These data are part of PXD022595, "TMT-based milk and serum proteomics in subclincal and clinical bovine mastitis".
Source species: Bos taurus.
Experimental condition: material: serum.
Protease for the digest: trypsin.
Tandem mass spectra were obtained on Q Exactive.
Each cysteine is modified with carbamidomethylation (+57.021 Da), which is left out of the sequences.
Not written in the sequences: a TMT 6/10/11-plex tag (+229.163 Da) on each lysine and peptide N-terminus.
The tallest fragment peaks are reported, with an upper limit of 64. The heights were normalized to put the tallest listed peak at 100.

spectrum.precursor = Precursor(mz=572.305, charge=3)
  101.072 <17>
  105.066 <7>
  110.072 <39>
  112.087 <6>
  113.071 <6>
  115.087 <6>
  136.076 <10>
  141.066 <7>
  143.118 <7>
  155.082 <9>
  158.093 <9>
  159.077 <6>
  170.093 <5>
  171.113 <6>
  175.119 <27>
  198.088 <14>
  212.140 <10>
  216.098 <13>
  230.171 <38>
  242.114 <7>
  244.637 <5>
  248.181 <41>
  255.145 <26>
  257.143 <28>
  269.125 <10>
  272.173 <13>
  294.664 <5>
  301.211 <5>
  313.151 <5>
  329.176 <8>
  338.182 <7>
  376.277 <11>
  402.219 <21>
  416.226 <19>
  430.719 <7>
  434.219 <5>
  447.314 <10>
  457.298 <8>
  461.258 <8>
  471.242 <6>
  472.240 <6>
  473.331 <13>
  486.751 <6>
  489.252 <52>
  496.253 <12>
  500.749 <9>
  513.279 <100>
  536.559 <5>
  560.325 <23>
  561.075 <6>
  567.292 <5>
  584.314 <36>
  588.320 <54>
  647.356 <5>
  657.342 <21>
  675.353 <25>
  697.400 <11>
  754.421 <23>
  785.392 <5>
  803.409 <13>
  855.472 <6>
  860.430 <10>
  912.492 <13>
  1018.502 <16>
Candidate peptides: {"GDSVSQGTGLAPGSPR": 0.99}
Mods: only the fixed ones
Bond coverage: 13 of 15
Source protein: Fibrinogen alpha chain (FGA, P02672)
Species: Bos taurus
Neutral mass: 1713.893 Da
Residues the ladder does not order: G1-D2, G13-S14
Fragment assignments: {"y1": 175.119, "y2": 272.173, "y4": 416.226, "y5": 513.279, "y5++": 257.143, "y6": 584.314, "y7": 697.400, "y8": 754.421, "y9": 855.472, "y10": 912.492, "y14++": 657.342, "b2": 402.219, "b3": 489.252, "b4": 588.320, "b5": 675.353, "b6": 803.409, "b7": 860.430, "b9": 1018.502, "y1-NH3": 158.093, "y2-NH3": 255.145, "y5-NH3": 496.253, "y6-NH3": 567.292, "b3-H2O": 471.242, "a3": 461.258, "a4": 560.325, "a5": 647.356, "GT-H2O internal": 141.066, "GL-CO internal": 143.118, "PG internal": 155.082, "GT internal": 159.077, "GL internal": 171.113, "SQ-H2O internal": 198.088, "SQ internal": 216.098, "PGS internal": 242.114, "APGS internal": 313.151, "imm Q": 101.072, "imm R-NH3": 112.087, "intact tag": 230.171}